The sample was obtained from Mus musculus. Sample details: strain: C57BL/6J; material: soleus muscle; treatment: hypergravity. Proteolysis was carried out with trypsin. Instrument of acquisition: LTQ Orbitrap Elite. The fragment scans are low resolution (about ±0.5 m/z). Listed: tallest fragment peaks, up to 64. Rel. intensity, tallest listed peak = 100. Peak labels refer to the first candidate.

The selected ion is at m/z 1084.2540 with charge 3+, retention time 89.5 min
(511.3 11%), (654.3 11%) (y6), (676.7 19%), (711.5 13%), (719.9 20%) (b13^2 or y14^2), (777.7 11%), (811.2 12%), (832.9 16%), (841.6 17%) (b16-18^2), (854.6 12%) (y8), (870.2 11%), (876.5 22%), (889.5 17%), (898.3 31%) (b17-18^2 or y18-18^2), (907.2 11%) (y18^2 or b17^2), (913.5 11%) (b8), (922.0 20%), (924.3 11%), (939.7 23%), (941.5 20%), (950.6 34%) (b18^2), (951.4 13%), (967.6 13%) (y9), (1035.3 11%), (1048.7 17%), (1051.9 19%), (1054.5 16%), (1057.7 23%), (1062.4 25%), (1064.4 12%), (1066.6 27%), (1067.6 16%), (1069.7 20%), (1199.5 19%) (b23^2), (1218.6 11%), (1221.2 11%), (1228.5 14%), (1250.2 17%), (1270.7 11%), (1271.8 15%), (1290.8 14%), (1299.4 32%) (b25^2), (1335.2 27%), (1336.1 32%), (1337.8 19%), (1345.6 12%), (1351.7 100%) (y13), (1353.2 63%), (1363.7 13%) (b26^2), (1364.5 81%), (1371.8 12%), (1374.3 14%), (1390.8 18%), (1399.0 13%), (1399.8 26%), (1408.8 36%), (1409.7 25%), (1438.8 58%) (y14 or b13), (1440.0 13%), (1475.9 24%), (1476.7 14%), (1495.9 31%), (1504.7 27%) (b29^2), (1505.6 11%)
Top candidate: (+57.02)-KYTLPPGVDPTLVSSSLSPEGTLTVEAPLPK, probability 25% / K(+57.02)YTLPPGVDPTLVSSSLSPEGTLTVEAPLPK, probability 10%
Neutral mass: 3249.740 Da